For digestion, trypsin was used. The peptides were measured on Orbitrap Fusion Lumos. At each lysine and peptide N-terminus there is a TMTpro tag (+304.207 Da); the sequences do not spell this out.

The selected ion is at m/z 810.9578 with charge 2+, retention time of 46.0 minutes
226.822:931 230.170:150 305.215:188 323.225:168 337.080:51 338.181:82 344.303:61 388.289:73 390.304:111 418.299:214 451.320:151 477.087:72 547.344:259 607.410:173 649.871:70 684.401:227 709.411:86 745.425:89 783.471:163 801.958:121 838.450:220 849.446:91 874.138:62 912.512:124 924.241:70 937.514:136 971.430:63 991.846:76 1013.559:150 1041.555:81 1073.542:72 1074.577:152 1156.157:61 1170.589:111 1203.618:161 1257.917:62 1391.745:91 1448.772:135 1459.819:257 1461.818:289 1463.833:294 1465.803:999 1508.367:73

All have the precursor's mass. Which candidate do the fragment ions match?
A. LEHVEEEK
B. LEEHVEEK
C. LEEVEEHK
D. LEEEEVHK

(A)

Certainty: 0.99
Peak identities:
305.215: tag ion
390.304: a1+
418.299: b1+
451.320: y1+
547.344: b2+
684.401: b3+
709.411: y3+
783.471: b4+
801.958: precursor-H2O++
838.450: y4+
912.512: b5+
937.514: y5+
1013.559: a6+
1041.555: b6+
1074.577: y6+
1170.589: b7+
1203.618: y7+